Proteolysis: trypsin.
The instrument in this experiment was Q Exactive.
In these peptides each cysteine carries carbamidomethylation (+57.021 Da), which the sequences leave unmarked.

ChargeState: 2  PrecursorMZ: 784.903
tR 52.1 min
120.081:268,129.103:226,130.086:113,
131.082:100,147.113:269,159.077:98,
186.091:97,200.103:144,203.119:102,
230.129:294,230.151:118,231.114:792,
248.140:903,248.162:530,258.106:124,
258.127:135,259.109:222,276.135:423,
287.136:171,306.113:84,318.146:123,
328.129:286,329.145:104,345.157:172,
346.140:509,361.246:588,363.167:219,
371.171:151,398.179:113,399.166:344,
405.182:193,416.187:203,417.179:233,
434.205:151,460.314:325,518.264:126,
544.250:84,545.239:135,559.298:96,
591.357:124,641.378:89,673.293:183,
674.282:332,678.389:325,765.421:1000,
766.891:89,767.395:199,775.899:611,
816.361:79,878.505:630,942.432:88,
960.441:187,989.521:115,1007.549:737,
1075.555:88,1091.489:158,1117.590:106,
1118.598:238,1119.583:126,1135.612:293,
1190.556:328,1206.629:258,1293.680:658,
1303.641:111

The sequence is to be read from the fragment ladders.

Converting the precursor at m/z 784.903 (2+) to neutral mass gives 1567.791 Da.

Stepping through the y ions from the C-terminus, beginning from water plus a proton (19.018):
y1 147.113: +128.095 = K
y2 248.162: +101.049 = T
y3 361.246: +113.084 = L/I
y4 460.314: +99.068 = V
y5 591.357: +131.043 = M
y6 678.389: +87.032 = S
y7 765.421: +87.032 = S
y8 878.505: +113.084 = L/I
y9 1007.549: +129.044 = E
y10 1135.612: +128.063 = Q
y12 1293.680: +158.068 = a mass that would fit A + S, or G + T
Final y -> MH+: 275.12 = a mass that would fit F + Q, or K + M(+15.99)

b series (read from the N-terminus; start 1.007, a proton):
b2 276.135: +275.128 = a mass that would fit F + Q, or K + M(+15.99)
b3 363.167: +87.032 = S
b4 434.205: +71.038 = A

These steps get as far as [275.128]SAQELSSMVLTK, leaving the gaps open. L stands for leucine or isoleucine, which have the same mass.

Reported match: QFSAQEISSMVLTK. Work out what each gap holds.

- QF: calculated 275.127, observed 275.128
The peptide's calculated mass is 1567.792 Da.

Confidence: confident, 99%
Peaks accounted for: 147.113 is y1; 248.162 is y2; 361.246 is y3; 460.314 is y4; 591.357 is y5; 678.389 is y6; 765.421 is y7; 878.505 is y8; 1007.549 is y9; 1135.612 is y10; 1293.680 is y12; 276.135 is b2; 363.167 is b3; 434.205 is b4; 129.103 is y1-H2O; 130.086 is y1-NH3; 230.151 is y2-H2O; 1117.590 is y10-H2O; 559.298 is y10-H2O(2+); 258.127 is b2-H2O; 259.109 is b2-NH3; 345.157 is b3-H2O; 346.140 is b3-NH3; 417.179 is b4-NH3; 544.250 is b5-H2O; 545.239 is b5-NH3; 673.293 is b6-H2O; 674.282 is b6-NH3; 960.441 is b9-H2O; 1091.489 is b10-H2O; 1190.556 is b11-H2O; 1303.641 is b12-H2O; 248.140 is a2; 775.899 is precursor-H2O(2+); 131.082 is internal SA-CO; 159.077 is internal SA; 200.103 is internal AQ; 287.136 is internal SAQ; 306.113 is internal SSM; 329.145 is internal AQE; 405.182 is internal SSMV; 120.081 is imm. F